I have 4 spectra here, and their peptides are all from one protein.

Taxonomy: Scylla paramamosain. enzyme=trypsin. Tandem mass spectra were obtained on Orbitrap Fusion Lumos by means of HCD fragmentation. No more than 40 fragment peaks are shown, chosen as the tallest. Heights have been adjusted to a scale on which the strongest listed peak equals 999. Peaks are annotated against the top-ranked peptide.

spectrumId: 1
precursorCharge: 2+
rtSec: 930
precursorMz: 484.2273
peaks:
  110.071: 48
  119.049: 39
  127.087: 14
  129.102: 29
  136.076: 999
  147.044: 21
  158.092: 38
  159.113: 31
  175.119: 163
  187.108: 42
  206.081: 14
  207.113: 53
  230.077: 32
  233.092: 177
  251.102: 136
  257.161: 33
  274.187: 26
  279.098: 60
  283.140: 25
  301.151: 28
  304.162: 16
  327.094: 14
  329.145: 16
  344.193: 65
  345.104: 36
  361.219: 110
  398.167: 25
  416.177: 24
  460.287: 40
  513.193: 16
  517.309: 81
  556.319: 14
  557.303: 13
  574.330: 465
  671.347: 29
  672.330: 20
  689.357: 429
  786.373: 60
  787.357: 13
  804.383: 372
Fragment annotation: [(175.119, "y1"), (274.187, "y2"), (361.219, "y3"), (460.287, "y4"), (517.309, "y5"), (574.330, "y6"), (689.357, "y7"), (804.383, "y8"), (279.098, "b2"), (158.092, "y1-NH3"), (257.161, "y2-NH3"), (344.193, "y3-NH3"), (556.319, "y6-H2O"), (557.303, "y6-NH3"), (671.347, "y7-H2O"), (672.330, "y7-NH3"), (786.373, "y8-H2O"), (787.357, "y8-NH3"), (251.102, "a2"), (159.113, "int. VS-CO"), (187.108, "int. VS"), (230.077, "int. DGG"), (301.151, "int. GGVS"), (329.145, "int. DGGV"), (345.104, "int. DDGG"), (136.076, "immonium Y")]
Peptide call: YDDGGVSVR (confidence 0.99)

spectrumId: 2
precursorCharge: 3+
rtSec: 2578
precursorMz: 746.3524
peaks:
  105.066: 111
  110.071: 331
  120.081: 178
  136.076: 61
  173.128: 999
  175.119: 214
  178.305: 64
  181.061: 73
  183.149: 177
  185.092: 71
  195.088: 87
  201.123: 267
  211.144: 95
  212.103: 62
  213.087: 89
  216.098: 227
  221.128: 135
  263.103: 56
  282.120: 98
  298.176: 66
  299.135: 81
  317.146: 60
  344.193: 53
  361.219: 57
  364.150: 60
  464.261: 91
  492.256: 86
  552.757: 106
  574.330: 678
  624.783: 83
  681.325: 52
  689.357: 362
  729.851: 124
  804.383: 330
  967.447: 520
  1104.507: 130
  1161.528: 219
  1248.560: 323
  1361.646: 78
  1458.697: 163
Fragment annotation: [(175.119, "y1"), (361.219, "y3"), (574.330, "y6"), (689.357, "y7"), (804.383, "y8"), (967.447, "y9"), (1104.507, "y10"), (552.757, "y10++"), (1161.528, "y11"), (1248.560, "y12"), (624.783, "y12++"), (1361.646, "y13"), (681.325, "y13++"), (1458.697, "y14"), (729.851, "y14++"), (201.123, "b2"), (344.193, "y3-NH3"), (173.128, "a2"), (183.149, "int. PL-CO"), (185.092, "int. DP-CO"), (195.088, "int. GH"), (211.144, "int. PL"), (213.087, "int. DP"), (216.098, "int. SQ"), (263.103, "int. FD"), (282.120, "int. SGH"), (298.176, "int. PLS"), (299.135, "int. SQT-H2O"), (317.146, "int. SQT"), (364.150, "int. TFD"), (492.256, "int. PLSGH"), (110.071, "immonium H"), (120.081, "immonium F"), (136.076, "immonium Y")]
Peptide call: SLSQTFDPLSGHYDDGGVSVR (confidence 0.99)

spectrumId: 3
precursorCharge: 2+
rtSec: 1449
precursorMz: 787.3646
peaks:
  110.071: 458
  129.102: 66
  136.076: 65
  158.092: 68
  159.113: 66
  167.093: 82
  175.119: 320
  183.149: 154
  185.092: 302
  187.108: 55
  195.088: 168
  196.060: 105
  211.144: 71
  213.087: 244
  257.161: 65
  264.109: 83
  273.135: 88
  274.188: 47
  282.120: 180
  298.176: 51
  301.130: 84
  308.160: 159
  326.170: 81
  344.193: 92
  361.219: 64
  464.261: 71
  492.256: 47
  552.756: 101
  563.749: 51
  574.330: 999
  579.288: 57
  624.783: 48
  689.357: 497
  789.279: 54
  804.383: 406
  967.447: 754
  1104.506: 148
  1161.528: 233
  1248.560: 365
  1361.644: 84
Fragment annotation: [(175.119, "y1"), (274.188, "y2"), (361.219, "y3"), (574.330, "y6"), (689.357, "y7"), (804.383, "y8"), (967.447, "y9"), (1104.506, "y10"), (552.756, "y10++"), (1161.528, "y11"), (1248.560, "y12"), (624.783, "y12++"), (1361.644, "y13"), (213.087, "b2"), (326.170, "b3"), (158.092, "y1-NH3"), (257.161, "y2-NH3"), (344.193, "y3-NH3"), (308.160, "b3-H2O"), (185.092, "a2"), (298.176, "a3"), (159.113, "int. VS-CO"), (167.093, "int. GH-CO"), (183.149, "int. PL-CO"), (187.108, "int. VS"), (195.088, "int. GH"), (211.144, "int. PL"), (264.109, "int. SGH-H2O"), (273.135, "int. HY-CO"), (282.120, "int. SGH"), (301.130, "int. HY"), (492.256, "int. PLSGH"), (110.071, "immonium H"), (136.076, "immonium Y")]
Peptide call: DPLSGHYDDGGVSVR (confidence 0.99)

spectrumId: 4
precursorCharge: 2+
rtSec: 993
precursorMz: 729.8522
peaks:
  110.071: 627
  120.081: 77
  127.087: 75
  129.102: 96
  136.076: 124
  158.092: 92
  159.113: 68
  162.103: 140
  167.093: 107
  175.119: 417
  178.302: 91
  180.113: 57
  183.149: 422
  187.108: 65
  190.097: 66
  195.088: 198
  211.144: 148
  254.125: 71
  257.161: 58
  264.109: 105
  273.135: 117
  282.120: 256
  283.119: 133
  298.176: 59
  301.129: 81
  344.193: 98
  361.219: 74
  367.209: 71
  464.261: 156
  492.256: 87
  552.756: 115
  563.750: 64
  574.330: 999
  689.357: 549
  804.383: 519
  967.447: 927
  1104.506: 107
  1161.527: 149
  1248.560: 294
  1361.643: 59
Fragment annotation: [(175.119, "y1"), (361.219, "y3"), (574.330, "y6"), (689.357, "y7"), (804.383, "y8"), (967.447, "y9"), (1104.506, "y10"), (552.756, "y10++"), (1161.527, "y11"), (1248.560, "y12"), (1361.643, "y13"), (211.144, "b2"), (298.176, "b3"), (492.256, "b5"), (158.092, "y1-NH3"), (257.161, "y2-NH3"), (344.193, "y3-NH3"), (183.149, "a2"), (464.261, "a5"), (159.113, "int. VS-CO"), (167.093, "int. GH-CO"), (187.108, "int. VS"), (195.088, "int. GH"), (264.109, "int. SGH-H2O"), (273.135, "int. HY-CO"), (282.120, "int. SGH"), (301.129, "int. HY"), (110.071, "immonium H"), (136.076, "immonium Y")]
Peptide call: PLSGHYDDGGVSVR (confidence 0.99)

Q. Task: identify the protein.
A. Tyrosinase copper-binding domain-containing protein (O3P69_015327, A0AAW0T520).

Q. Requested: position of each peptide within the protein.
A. SLSQTFDPLSGHYDDGGVSVR (50-70), DPLSGHYDDGGVSVR (56-70), PLSGHYDDGGVSVR (57-70), YDDGGVSVR (62-70).

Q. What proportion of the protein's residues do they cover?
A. 21 of 668 residues covered (3%).